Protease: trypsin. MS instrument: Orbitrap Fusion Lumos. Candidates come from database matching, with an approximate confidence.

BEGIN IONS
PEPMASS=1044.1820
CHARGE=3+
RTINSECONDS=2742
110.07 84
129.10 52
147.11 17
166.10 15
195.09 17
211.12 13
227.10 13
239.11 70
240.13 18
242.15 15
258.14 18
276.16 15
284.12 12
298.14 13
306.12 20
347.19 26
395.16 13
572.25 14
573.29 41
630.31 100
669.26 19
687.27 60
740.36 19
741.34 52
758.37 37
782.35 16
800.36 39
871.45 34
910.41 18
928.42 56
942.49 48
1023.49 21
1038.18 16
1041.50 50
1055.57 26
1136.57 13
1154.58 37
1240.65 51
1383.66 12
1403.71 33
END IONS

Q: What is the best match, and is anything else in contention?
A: HTEGFDIQLINDSEKYGQLAIQGPEAEK
Match confidence: 0.99

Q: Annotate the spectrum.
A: 630.31 (y6), 110.07 (immonium H), 239.11 (b2), 687.27 (b6), 928.42 (b8), 129.10 (y1-H2O), 741.34 (y7-NH3), 1240.65 (y12), 1041.50 (b9), 942.49 (y9), 573.29 (y5), 800.36 (b7), 758.37 (y7), 1154.58 (b10), 871.45 (y8), 1403.71 (y13), 347.19 (y3), 1055.57 (y10), 1023.49 (b9-H2O), 669.26 (b6-H2O), 740.36 (y7-H2O), 910.41 (b8-H2O), 258.14 (y2-H2O), 147.11 (y1), 782.35 (b7-H2O), 1038.18 (precursor-H2O+++), 242.15 (int(IQ)), 276.16 (y2), 572.25 (b5), 298.14 (int(PEA)), 1136.57 (b10-H2O), 211.12 (a2), 227.10 (int(PE)), 1383.66 (b12), 284.12 (int(GPE))

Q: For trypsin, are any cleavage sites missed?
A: No cut occurred after K15, so the count is 1.

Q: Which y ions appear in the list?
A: y1, y2, y3, y5, y6, y7, y8, y9, y10, y12 and y13.

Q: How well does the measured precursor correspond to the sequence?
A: The calculated m/z is 1044.1824, so the error is -0.4 ppm.